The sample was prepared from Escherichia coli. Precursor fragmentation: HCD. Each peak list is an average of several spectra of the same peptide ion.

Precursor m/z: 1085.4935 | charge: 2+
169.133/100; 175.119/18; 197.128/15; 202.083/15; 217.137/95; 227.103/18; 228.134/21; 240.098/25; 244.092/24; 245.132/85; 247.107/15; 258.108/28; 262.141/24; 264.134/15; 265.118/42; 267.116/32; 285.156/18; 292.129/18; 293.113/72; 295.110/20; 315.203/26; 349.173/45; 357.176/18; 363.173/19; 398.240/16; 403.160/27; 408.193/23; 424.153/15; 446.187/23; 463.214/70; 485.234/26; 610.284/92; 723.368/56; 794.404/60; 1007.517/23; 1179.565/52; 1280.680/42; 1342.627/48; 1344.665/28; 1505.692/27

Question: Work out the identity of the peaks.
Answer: 262.141 -> y2; 349.173 -> y3; 463.214 -> y4; 610.284 -> y5; 723.368 -> y6; 794.404 -> y7; 1007.517 -> y9; 1179.565 -> y11; 1342.627 -> y12; 1505.692 -> y13; 245.132 -> b2; 408.193 -> b3; 446.187 -> y4-NH3; 217.137 -> a2; 202.083 -> int. NS; 240.098 -> int. EQ-H2O; 258.108 -> int. EQ; 264.134 -> int. QY-CO; 265.118 -> int. YE-CO; 267.116 -> int. MY-CO; 285.156 -> int. NVA; 292.129 -> int. QY; 293.113 -> int. YE; 295.110 -> int. MY; 398.240 -> int. NVAL; 424.153 -> int. MYE

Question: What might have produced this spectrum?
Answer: LMYEQYYGDNVALFNSDK
Assignment confidence: 99%
Lower-ranked matches: none close

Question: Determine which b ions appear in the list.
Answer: b2 and b3.